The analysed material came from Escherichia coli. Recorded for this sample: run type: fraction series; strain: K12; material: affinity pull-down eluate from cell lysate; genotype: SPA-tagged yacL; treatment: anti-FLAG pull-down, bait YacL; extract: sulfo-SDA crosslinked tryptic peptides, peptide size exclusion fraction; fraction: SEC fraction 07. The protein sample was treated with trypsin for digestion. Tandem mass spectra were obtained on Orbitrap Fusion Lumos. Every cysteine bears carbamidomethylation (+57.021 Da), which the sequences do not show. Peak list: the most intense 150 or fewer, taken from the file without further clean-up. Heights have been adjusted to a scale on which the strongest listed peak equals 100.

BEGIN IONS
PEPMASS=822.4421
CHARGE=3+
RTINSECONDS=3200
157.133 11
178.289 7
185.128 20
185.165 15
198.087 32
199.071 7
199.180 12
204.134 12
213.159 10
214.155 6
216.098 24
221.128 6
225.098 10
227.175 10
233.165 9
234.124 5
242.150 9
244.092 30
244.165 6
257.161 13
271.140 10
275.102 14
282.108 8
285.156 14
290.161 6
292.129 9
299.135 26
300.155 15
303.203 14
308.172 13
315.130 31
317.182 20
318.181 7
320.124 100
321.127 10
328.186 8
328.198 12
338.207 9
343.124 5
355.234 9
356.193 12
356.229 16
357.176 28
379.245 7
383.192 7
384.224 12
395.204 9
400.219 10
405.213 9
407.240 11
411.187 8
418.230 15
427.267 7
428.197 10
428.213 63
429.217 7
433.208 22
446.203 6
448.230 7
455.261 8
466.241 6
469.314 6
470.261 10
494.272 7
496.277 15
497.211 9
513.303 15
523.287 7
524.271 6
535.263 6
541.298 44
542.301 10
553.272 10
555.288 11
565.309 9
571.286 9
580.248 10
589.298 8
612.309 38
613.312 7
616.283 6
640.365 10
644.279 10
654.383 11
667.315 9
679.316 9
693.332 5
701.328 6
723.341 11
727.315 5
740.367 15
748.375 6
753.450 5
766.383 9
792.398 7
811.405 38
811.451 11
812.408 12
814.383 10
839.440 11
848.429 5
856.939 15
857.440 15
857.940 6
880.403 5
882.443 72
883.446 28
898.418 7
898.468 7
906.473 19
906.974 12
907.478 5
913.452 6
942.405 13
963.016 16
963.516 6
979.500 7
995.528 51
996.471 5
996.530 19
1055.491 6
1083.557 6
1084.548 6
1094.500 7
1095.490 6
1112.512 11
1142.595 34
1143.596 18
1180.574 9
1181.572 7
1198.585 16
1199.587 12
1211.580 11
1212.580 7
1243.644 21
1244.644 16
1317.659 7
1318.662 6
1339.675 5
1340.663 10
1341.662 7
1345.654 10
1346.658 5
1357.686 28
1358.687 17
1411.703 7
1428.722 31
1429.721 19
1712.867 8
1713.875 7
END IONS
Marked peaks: 204.134 (y2); 303.203 (y3); 418.230 (y4); 555.288 (y5); 612.309 (y6); 740.367 (y7); 811.405 (y8); 882.443 (y9); 995.528 (y10); 1142.595 (y11); 1243.644 (y12); 1357.686 (y13); 1428.722 (y14); 1712.867 (y18); 856.939 (y18(2+)); 906.473 (y19(2+)); 963.016 (y20(2+)); 185.128 (b2); 300.155 (b3); 428.213 (b4); 541.298 (b5); 654.383 (b6); 753.450 (b7); 400.219 (y4-H2O); 723.341 (y7-NH3); 433.208 (y9-NH3(2+)); 1339.675 (y13-H2O); 1340.663 (y13-NH3); 1411.703 (y14-NH3); 411.187 (b4-NH3); 523.287 (b5-H2O); 524.271 (b5-NH3); 157.133 (a2); 513.303 (a5); 185.165 (internal IV-CO); 198.087 (internal NT-H2O); 199.180 (internal LI-CO); 213.159 (internal IV); 214.155 (internal QL-CO); 216.098 (internal NT); 227.175 (internal LI); 242.150 (internal QL); 244.092 (internal DQ); 271.140 (internal AAQ); 285.156 (internal GGGI); 315.130 (internal ADQ); 355.234 (internal QLI); 356.193 (internal GIAN); 357.176 (internal DQL); 384.224 (internal IAAQ); 470.261 (internal DQLI); 429.217 (b4 13C); 542.301 (b5 13C); 613.312 (y6 13C); 812.408 (y8 13C); 857.440 (y18(2+) 13C); 857.940 (y18(2+) 13C2); 883.446 (y9 13C); 906.974 (y19(2+) 13C); 907.478 (y19(2+) 13C2); 963.516 (y20(2+) 13C); 996.530 (y10 13C); 1143.596 (y11 13C); 1244.644 (y12 13C); 1341.662 (y13-NH3 13C); 1358.687 (y13 13C); 1429.721 (y14 13C); 1713.875 (y18 13C)
Peptide call: IADQLIVGGGIANTFIAAQGHDVGK
Conf.: almost certain
PTMs: none; Chemical formula: C109H177N31O34; Mass error: -1.2 ppm; Intensity explained: 60%; Backbone bonds with an ion: 19 of 24